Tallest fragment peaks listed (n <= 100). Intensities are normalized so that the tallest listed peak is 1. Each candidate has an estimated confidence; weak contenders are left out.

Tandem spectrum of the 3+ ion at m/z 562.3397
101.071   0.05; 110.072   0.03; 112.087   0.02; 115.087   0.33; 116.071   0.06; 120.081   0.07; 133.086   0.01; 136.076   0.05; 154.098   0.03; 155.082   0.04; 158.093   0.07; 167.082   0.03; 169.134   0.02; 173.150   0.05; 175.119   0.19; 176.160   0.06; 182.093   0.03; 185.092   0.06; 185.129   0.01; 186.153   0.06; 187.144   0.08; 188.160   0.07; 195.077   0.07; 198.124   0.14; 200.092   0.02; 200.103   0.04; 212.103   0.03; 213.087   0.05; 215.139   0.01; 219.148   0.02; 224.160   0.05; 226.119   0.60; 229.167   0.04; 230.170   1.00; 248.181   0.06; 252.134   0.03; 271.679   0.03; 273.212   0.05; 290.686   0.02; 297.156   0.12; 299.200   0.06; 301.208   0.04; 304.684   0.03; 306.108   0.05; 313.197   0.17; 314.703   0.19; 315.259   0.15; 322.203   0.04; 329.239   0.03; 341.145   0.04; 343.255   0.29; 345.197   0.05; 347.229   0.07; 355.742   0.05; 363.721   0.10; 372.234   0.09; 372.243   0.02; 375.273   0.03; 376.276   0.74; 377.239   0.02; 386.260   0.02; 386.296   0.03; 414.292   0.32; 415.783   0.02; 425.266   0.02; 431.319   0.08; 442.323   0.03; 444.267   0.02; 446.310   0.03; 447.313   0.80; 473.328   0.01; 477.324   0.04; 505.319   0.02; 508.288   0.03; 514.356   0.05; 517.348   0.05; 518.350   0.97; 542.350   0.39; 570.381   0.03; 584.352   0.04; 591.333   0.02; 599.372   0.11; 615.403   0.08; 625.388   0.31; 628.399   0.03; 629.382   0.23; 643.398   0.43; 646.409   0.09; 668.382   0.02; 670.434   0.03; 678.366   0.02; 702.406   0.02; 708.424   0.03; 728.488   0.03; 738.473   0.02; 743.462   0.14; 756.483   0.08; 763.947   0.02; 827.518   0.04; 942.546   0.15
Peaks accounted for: y1 +K[+229.1629] = 376.276, y2 +A = 447.313, y2++ = 224.160, y3 +A = 518.350, y4 +Q = 646.409, y5 +P = 743.462, y5++ = 372.234, b1 +[+229.1629]-L = 343.255, b2 +A = 414.292, b3 +Q = 542.350, b4 +T = 643.398, b5 +I = 756.483, b6 +A = 827.518, b7 +D = 942.546, y4-H2O = 628.399, y4-NH3 = 629.382, y5-NH3++ = 363.721, b4-H2O = 625.388, b5-H2O = 738.473, a1 = 315.259, a2 = 386.296, a3 = 514.356, a4 = 615.403, a5 = 728.488, DP-CO internal = 185.092, IA internal = 185.129, TI-CO internal = 187.144, PQ-CO internal = 198.124, AQ internal = 200.103, DP internal = 213.087, TI internal = 215.139, PQ internal = 226.119, PQA internal = 297.156, DPQ internal = 341.145, imm Q = 101.071, tag ion = 230.170
Peptide candidates:
1) [+229.1629]-LAQTIADPQAAK[+229.1629] | confident
Mods: a TMT 6/10/11-plex tag on the N-terminus and a TMT 6/10/11-plex tag on K12 | Molecular formula: C69[13C]8H131N17[15N]2O22 | Calculated mass: 1683.9925 Da | Error: +2.8 ppm | Share of listed intensity explained: 71% | Backbone bonds with an ion: 11 of 11 | Measured neutral mass: 1683.997 Da

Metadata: Material from Emiliania huxleyi was analysed. The digest was prepared with trypsin. Instrument = Q Exactive HF; fragmentation = HCD.